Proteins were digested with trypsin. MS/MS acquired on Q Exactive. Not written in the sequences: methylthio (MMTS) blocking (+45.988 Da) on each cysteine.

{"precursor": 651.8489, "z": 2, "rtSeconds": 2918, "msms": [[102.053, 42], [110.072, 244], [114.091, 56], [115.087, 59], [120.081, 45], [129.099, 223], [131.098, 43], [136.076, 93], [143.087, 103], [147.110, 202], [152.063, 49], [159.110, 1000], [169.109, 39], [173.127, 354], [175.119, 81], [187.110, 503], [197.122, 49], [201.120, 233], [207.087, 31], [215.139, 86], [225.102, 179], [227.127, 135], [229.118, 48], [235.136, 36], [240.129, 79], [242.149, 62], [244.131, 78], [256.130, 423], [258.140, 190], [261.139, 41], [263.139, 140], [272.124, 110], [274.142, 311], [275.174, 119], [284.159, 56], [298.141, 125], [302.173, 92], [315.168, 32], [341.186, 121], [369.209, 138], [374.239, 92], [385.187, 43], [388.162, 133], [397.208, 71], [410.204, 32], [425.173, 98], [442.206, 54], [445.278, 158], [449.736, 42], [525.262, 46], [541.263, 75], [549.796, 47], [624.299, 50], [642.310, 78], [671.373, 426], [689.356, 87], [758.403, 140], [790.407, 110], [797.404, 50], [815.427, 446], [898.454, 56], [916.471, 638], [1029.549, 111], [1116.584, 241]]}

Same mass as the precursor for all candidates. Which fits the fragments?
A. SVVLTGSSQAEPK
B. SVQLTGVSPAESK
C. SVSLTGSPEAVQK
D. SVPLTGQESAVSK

Answer: C
The matched b and y ions number 2 for A, 3 for B, 11 for C and 3 for D.

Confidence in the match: confident
Fragment ions: 159.110 (a(2)), 187.110 (b(2)), 215.139 (internal LT), 256.130 (b(3)-H2O), 258.140 (y(2)-NH3), 274.142 (b(3)), 275.174 (y(2)), 284.159 (internal SLT-H2O), 298.141 (internal PEA), 302.173 (internal SLT), 369.209 (b(4)-H2O), 374.239 (y(3)), 397.208 (internal PEAV), 445.278 (y(4)), 449.736 (y(9)-H2O(2+)), 549.796 (y(11)-H2O(2+)), 671.373 (y(6)), 758.403 (y(7)), 797.404 (y(8)-H2O), 815.427 (y(8)), 898.454 (y(9)-H2O), 916.471 (y(9)), 1029.549 (y(10)), 1116.584 (y(11))